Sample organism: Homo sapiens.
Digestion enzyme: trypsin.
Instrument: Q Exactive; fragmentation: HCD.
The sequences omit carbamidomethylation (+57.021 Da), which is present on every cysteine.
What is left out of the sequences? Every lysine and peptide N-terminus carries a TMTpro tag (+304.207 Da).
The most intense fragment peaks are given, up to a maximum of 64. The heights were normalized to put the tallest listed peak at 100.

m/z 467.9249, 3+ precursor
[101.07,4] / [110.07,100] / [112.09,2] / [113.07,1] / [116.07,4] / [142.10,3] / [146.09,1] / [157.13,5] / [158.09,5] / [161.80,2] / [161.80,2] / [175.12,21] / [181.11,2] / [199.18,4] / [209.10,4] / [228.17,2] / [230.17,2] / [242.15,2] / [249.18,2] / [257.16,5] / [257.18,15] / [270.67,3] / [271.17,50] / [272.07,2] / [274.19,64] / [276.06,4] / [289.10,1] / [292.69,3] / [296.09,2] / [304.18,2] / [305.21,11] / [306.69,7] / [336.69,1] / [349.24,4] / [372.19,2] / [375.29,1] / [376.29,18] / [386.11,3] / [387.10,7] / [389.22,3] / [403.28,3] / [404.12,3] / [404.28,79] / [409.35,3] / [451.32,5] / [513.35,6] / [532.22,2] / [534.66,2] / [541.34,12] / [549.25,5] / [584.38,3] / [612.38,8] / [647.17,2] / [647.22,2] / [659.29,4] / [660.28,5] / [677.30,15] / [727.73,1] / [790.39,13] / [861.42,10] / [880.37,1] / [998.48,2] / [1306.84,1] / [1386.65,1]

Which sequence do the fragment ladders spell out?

At charge 3+, a precursor m/z of 467.9249 gives a neutral mass of 1400.753 Da.

y series | from C-terminus | start H2O + H+ (19.018):
y1 175.12: +156.10 = R
y2 274.19: +99.07 = V
y3 389.22: +115.03 = D
y4 549.25: +160.03 = C(+57.02)
y5 677.30: +128.05 = Q
y6 790.39: +113.09 = L/I
y7 861.42: +71.03 = A
y8 998.48: +137.06 = H
From: last y ion; to: whole peptide (MH+); difference: 403.28 = V with the terminal +304.21

Here is the b series, read from the N-terminus and starting from a proton (1.007):
b1 404.28: +403.27 = V with the terminal +304.21
b2 541.34: +137.06 = H
b3 612.38: +71.04 = A

Peptide match VHAIQCDVR; calc. mass 1400.752 Da. Caveat: nothing in these steps tells L from I.

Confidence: almost certain, 99%
Annotated peaks: imm(Q) 101.07 | imm(H) 110.07 | imm(R-NH3) 112.09 | y1-NH3 158.09 | y1 175.12 | HA-CO internal 181.11 | HA internal 209.10 | IQ internal 242.15 | y2-NH3 257.16 | b2²⁺ 271.17 | y2 274.19 | CD internal 276.06 | QC internal 289.10 | intact tag 305.21 | b3²⁺ 306.69 | y3-NH3 372.19 | a1 376.29 | y3 389.22 | QCD internal 404.12 | b1 404.28 | a2 513.35 | y4-NH3 532.22 | b2 541.34 | y4 549.25 | a3 584.38 | b3 612.38 | y5-H2O 659.29 | y5-NH3 660.28 | y5 677.30 | y6 790.39 | y7 861.42 | y8 998.48